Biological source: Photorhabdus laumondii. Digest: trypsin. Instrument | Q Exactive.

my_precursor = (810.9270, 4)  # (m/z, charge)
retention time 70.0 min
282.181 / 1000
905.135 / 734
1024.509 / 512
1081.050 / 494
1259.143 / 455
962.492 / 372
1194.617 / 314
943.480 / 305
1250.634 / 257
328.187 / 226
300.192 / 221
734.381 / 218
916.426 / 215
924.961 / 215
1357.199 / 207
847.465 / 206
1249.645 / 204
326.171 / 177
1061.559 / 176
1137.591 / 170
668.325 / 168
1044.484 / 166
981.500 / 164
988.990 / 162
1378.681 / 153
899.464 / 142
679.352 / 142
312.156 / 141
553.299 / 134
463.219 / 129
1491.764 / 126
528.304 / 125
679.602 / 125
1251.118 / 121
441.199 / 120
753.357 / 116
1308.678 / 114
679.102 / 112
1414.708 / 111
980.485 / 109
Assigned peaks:
734.381 y6+
847.465 y7+
962.492 y8+
1061.559 y9+
1249.645 y11+
1378.681 y12+
1491.764 y13+
924.961 y16++
988.990 y17++
1024.509 y18++
1081.050 y19++
1137.591 y20++
1194.617 y21++
1259.143 y22++
1308.678 y23++
1357.199 y24++
905.135 y24+++
1414.708 y25++
943.480 y25+++
300.192 b3+
528.304 b5+
980.485 y17-NH3++
1250.634 y22-NH3++
282.181 b3-H2O+
312.156 int DPV
326.171 int IDP
328.187 int VID
441.199 int DPVE
553.299 int PVENL
1251.118 y22-NH3++ iso1
Putative peptide: VTVIDPVENLLAQGHYLESTVDINESTKR, probability 99%
Mods: none
Formula: C141H230N38O49
Precursor error: +3.5 ppm
Cleavages seen: 18 of 28
Species: Photorhabdus laumondii
Neutral mass: 3239.679 Da
Stretches of unproven order: V1-V3, G14-Y16, S19-T20, N24-R29